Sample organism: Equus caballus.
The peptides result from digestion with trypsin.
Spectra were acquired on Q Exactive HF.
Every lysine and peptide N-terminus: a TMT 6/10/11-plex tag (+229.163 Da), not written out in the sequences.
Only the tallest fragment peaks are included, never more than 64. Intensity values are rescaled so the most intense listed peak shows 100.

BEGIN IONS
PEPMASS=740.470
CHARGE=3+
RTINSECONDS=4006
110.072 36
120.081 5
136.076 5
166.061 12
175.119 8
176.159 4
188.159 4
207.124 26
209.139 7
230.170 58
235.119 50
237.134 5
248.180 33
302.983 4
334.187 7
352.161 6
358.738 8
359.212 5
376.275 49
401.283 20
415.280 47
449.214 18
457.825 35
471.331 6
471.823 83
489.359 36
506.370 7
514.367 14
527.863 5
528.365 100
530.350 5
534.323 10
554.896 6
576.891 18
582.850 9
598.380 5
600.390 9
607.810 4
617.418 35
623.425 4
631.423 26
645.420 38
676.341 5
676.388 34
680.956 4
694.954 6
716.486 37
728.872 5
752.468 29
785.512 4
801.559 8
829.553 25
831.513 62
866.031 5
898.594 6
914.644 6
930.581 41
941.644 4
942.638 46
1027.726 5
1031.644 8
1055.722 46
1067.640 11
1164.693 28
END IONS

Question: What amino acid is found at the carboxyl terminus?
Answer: It is lysine (K).

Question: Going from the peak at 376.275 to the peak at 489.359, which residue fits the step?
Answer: The gap comes to 113.084. The residue that fits is leucine or isoleucine (L/I), residue mass 113.084.

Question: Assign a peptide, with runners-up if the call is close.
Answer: EKLILPHVDVQLK
P(correct): 0.99

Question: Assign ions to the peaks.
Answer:
- immonium H, 110.072
- PH-CO internal, 207.124
- HV-CO internal, 209.139
- cleaved tag, 230.170
- PH internal, 235.119
- HV internal, 237.134
- PHV internal, 334.187
- HVD internal, 352.161
- b2^2+, 358.738
- b1, 359.212
- y1, 376.275
- b3^2+, 415.280
- PHVD internal, 449.214
- b4^2+, 471.823
- y2, 489.359
- b5^2+, 528.365
- y7^2+, 534.323
- b6^2+, 576.891
- y8^2+, 582.850
- y3-NH3, 600.390
- y3, 617.418
- b7^2+, 645.420
- PHVDVQ internal, 676.341
- b8^2+, 694.954
- y4, 716.486
- b9^2+, 752.468
- a3, 801.559
- b3, 829.553
- y5, 831.513
- b11^2+, 866.031
- a4, 914.644
- y6, 930.581
- b4, 942.638
- a5, 1027.726
- b5, 1055.722
- y7, 1067.640
- y8, 1164.693

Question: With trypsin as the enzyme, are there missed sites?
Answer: Total missed: 1 (after K2).

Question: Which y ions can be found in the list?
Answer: y1, y2, y3, y4, y5, y6, y7 and y8.